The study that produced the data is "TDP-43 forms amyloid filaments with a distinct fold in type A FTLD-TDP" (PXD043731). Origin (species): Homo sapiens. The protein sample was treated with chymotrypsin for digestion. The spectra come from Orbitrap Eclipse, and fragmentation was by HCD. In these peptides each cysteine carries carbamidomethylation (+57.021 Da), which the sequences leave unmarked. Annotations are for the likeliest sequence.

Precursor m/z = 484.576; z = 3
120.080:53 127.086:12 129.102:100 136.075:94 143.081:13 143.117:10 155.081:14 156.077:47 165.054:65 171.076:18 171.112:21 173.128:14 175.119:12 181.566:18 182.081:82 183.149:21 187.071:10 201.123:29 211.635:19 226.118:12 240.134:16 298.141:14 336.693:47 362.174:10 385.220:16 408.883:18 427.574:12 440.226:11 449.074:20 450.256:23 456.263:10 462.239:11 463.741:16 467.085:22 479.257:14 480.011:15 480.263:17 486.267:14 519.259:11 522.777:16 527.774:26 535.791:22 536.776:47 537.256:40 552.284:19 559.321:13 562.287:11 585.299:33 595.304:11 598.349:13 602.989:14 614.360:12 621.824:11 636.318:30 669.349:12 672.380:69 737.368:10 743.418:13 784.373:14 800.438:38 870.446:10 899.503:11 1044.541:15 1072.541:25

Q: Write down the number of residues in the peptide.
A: A total of 13 residues.

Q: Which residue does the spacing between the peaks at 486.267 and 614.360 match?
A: gap=128.093; residue=lysine (K); residue mass=128.095

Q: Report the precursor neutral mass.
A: 1450.706 Da, from (m/z − 1.00728) × 3.

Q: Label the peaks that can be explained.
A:
y1 +Y: 182.081
b3 +DIR: 385.220
b4 +T: 486.267
b5 +K: 614.360
b10: 1072.541
b10²⁺: 536.776
b11²⁺ +P: 585.299
y3-H2O: 362.174
b9-NH3²⁺: 463.741
b10-H2O²⁺: 527.774
a2: 201.123
a10: 1044.541
immonium Y: 136.075

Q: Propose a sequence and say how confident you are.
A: DIRTKSQGGEPTY
Match probability: 0.99
Other contenders: none found

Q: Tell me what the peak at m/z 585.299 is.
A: Ion b11²⁺ is the peak at m/z 585.299: the first 11 residues (DIRTKSQGGEP), charge 2+.

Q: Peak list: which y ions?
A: y1.

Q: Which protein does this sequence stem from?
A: Profilin-2 (PFN2, P35080), residues 87 to 99.

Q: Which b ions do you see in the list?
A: b3, b4, b5, b10 and b11.